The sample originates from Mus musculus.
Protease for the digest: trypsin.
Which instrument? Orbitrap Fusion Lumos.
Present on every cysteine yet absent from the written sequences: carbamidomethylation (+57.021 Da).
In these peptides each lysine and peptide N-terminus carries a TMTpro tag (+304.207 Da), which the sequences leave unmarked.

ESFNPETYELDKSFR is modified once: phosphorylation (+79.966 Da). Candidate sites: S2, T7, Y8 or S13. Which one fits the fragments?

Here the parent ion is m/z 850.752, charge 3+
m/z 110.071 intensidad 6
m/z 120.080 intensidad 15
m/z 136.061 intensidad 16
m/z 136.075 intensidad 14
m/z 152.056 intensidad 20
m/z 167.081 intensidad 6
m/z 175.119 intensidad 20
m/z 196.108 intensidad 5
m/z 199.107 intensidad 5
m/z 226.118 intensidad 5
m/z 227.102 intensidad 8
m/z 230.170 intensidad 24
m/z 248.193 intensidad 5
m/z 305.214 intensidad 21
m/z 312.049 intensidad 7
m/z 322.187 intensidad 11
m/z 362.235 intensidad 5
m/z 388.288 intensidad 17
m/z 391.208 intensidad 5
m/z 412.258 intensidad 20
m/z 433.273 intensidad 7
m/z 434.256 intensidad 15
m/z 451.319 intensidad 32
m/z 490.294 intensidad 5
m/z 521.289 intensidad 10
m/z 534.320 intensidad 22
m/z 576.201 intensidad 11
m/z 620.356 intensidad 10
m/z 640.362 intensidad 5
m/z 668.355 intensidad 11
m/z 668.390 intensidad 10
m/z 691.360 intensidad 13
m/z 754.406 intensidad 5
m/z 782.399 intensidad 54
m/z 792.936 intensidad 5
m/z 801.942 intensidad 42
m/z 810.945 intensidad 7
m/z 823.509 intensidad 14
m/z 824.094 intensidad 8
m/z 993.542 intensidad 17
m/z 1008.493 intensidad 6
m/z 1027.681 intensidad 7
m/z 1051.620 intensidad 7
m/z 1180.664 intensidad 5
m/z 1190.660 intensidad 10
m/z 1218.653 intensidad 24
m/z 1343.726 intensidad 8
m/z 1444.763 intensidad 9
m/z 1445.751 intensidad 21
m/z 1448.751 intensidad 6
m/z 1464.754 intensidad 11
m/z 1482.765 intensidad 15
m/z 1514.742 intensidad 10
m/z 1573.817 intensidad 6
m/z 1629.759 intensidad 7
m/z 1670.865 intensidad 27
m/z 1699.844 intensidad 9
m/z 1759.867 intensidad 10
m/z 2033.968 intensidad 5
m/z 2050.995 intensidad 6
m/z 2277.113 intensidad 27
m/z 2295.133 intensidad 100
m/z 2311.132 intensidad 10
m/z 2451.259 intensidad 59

Site: S13. Peptide: ESFNPETYELDKS[Phospho]FR. Fits S13, not Y8: b10 at 1514.742 and b11 at 1629.759. Ion(s) b10 at 1514.742 and b11 at 1629.759: match for S13, no match for T7. ion(s): b2 at 521.289, b3 at 668.355 and b4 at 782.399 | fits: S13 | does not fit: S2.

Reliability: 0.99
Annotation: 120.080 is Imm-F; 136.075 is Imm-Y; 175.119 is y1; 196.108 is y3-98^2; 305.214 is whole tag; 322.187 is y2; 391.208 is y3-98; 412.258 is y4-98^2; 434.256 is b1; 521.289 is b2; 640.362 is a3; 668.355 is b3; 754.406 is a4; 782.399 is b4; 823.509 is y4-98; 1008.493 is b6; 1051.620 is y6-98; 1180.664 is y7-98; 1343.726 is y8-98; 1444.763 is y9-98; 1514.742 is b10; 1573.817 is y10-98; 1629.759 is b11; 1670.865 is y11-98